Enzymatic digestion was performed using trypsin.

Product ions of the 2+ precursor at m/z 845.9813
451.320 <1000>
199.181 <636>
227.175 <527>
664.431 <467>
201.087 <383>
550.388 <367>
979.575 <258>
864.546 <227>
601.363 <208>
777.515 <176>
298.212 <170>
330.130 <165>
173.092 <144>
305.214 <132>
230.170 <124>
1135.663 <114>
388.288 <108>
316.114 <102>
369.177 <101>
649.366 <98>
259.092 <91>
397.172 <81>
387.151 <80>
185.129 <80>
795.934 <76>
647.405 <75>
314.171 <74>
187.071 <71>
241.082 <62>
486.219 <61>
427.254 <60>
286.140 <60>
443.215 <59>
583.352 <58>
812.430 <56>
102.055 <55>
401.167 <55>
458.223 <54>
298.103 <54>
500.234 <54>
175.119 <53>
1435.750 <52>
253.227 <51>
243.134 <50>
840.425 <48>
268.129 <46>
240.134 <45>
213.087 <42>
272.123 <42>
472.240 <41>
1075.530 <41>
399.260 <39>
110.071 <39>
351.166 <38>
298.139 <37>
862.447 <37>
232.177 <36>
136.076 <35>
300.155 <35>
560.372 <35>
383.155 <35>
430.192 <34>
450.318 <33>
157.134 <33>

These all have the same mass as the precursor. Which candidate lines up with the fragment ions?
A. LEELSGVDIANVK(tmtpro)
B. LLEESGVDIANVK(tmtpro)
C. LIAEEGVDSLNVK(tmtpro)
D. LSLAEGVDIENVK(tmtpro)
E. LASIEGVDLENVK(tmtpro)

C fits best.

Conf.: 99%
Assignments:
ion	m/z
Imm-E	102.055
int(IA-CO)	157.134
int(AE-CO)	173.092
int(IA)	185.129
int(EG)	187.071
a2	199.181
int(AE)	201.087
b2	227.175
int(EE-H2O)	241.082
int(EE)	259.092
int(EGV-H2O)	268.129
int(GVD)	272.123
int(EGV)	286.140
int(EEG-H2O)	298.103
b3	298.212
whole tag	305.214
int(IAE)	314.171
int(EEG)	316.114
int(AEE)	330.130
int(AEEG)	387.151
a4	399.260
int(EGVD)	401.167
b4	427.254
int(DSLN)	430.192
int(IAEE)	443.215
y1	451.320
y2	550.388
y3-NH3	647.405
y3	664.431
y4	777.515
y5	864.546
y6	979.575
y8	1135.663